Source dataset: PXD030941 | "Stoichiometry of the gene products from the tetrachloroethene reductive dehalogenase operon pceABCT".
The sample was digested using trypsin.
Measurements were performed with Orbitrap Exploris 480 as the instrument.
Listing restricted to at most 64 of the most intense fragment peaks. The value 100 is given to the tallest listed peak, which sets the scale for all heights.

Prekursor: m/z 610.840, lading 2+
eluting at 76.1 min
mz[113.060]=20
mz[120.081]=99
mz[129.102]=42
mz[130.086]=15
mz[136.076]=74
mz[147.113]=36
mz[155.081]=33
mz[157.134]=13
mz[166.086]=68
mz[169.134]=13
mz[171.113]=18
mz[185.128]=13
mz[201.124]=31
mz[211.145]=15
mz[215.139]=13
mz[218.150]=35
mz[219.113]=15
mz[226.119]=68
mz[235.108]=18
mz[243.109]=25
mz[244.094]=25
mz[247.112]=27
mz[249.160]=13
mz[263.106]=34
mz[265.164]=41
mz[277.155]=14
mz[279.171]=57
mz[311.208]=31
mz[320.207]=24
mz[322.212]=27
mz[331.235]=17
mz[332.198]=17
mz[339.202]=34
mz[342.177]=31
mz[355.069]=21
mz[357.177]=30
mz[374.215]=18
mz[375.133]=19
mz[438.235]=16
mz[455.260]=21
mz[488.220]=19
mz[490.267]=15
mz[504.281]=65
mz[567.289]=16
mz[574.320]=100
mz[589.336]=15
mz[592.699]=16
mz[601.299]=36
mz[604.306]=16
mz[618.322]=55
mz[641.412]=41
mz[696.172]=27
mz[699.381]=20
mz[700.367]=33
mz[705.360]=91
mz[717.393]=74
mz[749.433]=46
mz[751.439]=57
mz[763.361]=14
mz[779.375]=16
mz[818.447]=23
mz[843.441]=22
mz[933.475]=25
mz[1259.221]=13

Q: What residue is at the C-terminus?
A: F, phenylalanine.

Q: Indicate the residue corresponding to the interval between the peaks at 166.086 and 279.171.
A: gap=113.085; residue=leucine or isoleucine (L/I); residue mass=113.084

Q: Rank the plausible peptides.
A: QNVLYVPGALF - 0.99

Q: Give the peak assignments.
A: 120.081 F immonium; 136.076 Y immonium; 717.393 b6; 226.119 int. PGA; 166.086 y1; 504.281 y5; 279.171 y2; 618.322 b5; 601.299 b5-NH3; 339.202 int. PGAL; 700.367 b6-NH3; 342.177 b3; 243.109 b2; 455.260 b4; 699.381 b6-H2O; 332.198 y3-H2O; 438.235 b4-NH3; 490.267 int. NVLY

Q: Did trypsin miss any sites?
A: No missed sites.